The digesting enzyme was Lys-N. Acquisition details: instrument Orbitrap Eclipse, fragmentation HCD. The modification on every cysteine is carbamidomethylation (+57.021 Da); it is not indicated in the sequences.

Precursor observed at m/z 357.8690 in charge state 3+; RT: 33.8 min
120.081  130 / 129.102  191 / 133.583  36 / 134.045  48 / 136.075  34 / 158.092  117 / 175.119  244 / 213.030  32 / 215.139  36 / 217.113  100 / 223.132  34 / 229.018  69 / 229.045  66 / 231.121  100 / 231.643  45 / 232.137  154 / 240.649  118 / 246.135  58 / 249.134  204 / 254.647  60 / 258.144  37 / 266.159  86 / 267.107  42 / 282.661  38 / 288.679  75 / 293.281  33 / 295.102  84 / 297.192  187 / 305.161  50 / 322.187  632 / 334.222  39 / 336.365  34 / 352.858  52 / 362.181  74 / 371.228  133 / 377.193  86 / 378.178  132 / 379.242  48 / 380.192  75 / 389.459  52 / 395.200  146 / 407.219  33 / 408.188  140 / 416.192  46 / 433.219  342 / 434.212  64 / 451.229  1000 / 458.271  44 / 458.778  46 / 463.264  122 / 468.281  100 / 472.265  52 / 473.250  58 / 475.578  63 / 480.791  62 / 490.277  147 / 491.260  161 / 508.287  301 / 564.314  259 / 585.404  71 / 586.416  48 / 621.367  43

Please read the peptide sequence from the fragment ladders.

Precursor m/z 357.8690 at 3+ works out to 1070.585 Da neutral mass.

y ladder, starting at 19.018 for water plus a proton, read from the C-terminus:
y1 175.119: +156.101 = R
y2 322.187: +147.068 = F
y3 451.229: +129.042 = E
y4 564.314: +113.085 = L/I
The whole peptide (MH+) lies 507.28 above the last y ion, matching a stretch that the mass alone does not identify

The b-ion series, read from the N-terminus, with a start of 1.007 (one proton):
b2 266.159: +265.152 = a gap that may be H + K (this step gives no order)
b3 395.200: +129.041 = E
b4 508.287: +113.087 = L/I
b5 621.367: +113.080 = L/I
Subtract the last b ion from the whole peptide (MH+, less water): 432.21 = a stretch that the mass alone does not identify

Putting the steps together: [265.152]ELLEFR. This is not a full sequence. Leu and Ile weigh the same, so both are written L.

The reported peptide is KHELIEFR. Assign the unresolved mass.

265.152 = KH (calculated 265.154)
The peptide's calculated mass is 1070.587 Da.

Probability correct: 99%
Fragment matches: y3 451.229; y2 322.187; y3-H2O 433.219; b4 508.287; y4 564.314; y1 175.119; b2-NH3 249.134; b4-NH3 491.260; b4-H2O 490.277; b3 395.200; b3-NH3 378.178; F immonium 120.081; y1-NH3 158.092; y3-H2O²⁺ 217.113; b3-H2O 377.193; b2 266.159; int. HEL 380.192; int. HEL-H2O 362.181; b4²⁺ 254.647; b4-NH3²⁺ 246.135; y2-NH3 305.161; b5 621.367; int. HE 267.107; y4²⁺ 282.661; b2²⁺ 133.583